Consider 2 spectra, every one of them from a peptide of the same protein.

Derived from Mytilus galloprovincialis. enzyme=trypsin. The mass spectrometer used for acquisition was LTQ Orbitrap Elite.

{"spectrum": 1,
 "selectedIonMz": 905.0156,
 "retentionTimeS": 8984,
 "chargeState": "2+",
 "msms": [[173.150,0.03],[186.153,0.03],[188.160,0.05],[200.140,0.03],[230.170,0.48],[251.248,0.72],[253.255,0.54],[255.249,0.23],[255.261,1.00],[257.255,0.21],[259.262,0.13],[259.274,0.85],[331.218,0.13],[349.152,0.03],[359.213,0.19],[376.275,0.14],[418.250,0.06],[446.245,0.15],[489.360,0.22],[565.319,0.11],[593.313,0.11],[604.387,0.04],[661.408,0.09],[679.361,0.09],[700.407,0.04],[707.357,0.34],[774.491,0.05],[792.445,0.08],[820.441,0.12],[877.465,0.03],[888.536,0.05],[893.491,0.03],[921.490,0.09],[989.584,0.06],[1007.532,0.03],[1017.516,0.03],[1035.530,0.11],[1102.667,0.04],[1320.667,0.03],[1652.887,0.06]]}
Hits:
1) (tmt)-ESFNLTNLGDLK(tmt): high
Annotated peaks: intact tag = 230.170, b4+ = 707.357, y2+ = 489.360, b1+ = 359.213, b2+ = 446.245, y1+ = 376.275, a1+ = 331.218, b5+ = 820.441, b7+ = 1035.530, a3+ = 565.319, b3+ = 593.313, y4+ = 661.408, a4+ = 679.361, b6+ = 921.490, a5+ = 792.445, y7+ = 989.584, a2+ = 418.250, y6+ = 888.536, y5+ = 774.491, y3+ = 604.387, y8+ = 1102.667, b10+ = 1320.667, internal SFN = 349.152, a6+ = 893.491, b7-H2O+ = 1017.516, a7+ = 1007.532

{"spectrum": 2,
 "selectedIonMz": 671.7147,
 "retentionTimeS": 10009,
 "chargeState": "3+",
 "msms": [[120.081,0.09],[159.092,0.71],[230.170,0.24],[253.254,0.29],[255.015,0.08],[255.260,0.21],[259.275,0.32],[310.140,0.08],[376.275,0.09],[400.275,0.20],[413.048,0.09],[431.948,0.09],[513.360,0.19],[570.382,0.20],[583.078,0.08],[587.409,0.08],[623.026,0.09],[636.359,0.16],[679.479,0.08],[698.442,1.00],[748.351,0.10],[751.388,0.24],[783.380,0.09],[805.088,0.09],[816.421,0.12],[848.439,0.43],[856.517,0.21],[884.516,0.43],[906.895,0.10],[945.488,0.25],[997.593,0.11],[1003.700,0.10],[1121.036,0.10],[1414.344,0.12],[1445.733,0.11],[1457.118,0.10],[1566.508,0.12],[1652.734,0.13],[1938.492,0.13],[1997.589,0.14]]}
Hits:
1) (tmt)-GILGQWIAPPDMEK(tmt): high
Annotated peaks: b5+ = 698.442, imm. W = 159.092, b6+ = 884.516, y5+ = 848.439, y6+ = 945.488, intact tag = 230.170, y4+ = 751.388, b4+ = 570.382, b2+ = 400.275, b3+ = 513.360, y3+ = 636.359, b7+ = 997.593, y1+ = 376.275, internal PPD = 310.140

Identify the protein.
phosphoenolpyruvate carboxykinase (GTP) (MGAL_10B018446, A0A8B6CG53).

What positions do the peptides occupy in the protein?
GILGQWIAPPDMEK (133-146), ESFNLTNLGDLK (585-596).

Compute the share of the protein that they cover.
26 out of 646 residues (4%).